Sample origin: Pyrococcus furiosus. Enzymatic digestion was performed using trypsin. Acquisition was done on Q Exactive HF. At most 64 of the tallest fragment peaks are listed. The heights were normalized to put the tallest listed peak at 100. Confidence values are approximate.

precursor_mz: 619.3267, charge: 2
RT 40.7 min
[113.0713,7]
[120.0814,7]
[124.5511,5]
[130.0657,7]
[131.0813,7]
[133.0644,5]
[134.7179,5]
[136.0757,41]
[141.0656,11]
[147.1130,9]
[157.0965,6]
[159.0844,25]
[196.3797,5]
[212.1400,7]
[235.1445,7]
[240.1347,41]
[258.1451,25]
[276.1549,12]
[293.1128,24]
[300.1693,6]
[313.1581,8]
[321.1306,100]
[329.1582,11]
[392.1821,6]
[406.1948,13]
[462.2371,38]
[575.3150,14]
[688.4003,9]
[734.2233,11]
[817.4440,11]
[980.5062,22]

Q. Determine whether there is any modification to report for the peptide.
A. None.

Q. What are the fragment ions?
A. 131.0813 (a2+); 136.0757 (Imm-Y); 141.0656 (b2-H2O+); 147.1130 (y1+); 240.1347 (b3-H2O+); 258.1451 (b3+); 276.1549 (y2+); 293.1128 (internal YE); 300.1693 (internal IW); 392.1821 (internal VYE); 406.1948 (internal YEI); 462.2371 (y3+); 575.3150 (y4+); 688.4003 (y5+); 817.4440 (y6+); 980.5062 (y7+)

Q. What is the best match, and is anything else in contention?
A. GTVYEIIWEK
How sure: very high, 99%
Competing matches: none found

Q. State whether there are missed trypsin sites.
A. None were missed.

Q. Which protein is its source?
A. TIGR01210 family radical SAM protein (PFDSM3638_10245, A0A5C0XUQ4), residues 219 to 228.

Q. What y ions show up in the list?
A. y1, y2, y3, y4, y5, y6 and y7.

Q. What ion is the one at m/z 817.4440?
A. What appears at m/z 817.4440 is y6+, namely the last 6 residues (EIIWEK), charge 1+.